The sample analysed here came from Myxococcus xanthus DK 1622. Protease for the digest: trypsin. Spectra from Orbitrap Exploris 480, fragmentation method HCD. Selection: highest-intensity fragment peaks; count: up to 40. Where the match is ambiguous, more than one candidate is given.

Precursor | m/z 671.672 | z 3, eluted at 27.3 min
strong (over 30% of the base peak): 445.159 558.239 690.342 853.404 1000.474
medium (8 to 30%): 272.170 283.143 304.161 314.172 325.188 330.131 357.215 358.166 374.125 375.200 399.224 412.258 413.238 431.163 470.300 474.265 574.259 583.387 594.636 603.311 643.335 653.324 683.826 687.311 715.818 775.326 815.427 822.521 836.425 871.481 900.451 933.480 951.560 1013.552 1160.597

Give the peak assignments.
304.161 -> y2+ +ER, 375.200 -> y3+ +A, 474.265 -> y4+ +V, 603.311 -> y5+ +E, 690.342 -> y6+ +S, 853.404 -> y7+ +Y, 1000.474 -> y8+ +F, 574.259 -> y9++ +M[Oxidation], 687.311 -> y11++ +PE, 715.818 -> y12++ +G, 357.215 -> b3+ +VKE, 470.300 -> b4+ +I, 583.387 -> b5+ +L, 1013.552 -> b9+, 1160.597 -> b10+ +F, 358.166 -> y3-NH3+, 653.324 -> b11-H2O++, 413.238 -> int(EILG), 431.163 -> int(GPEM[Oxidation])

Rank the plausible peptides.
{"VKEILGPEM[Oxidation]FYSEVAER": "99%"}

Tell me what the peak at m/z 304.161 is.
Ion y2+ is the peak at m/z 304.161: the last 2 residues (ER), charge 1+.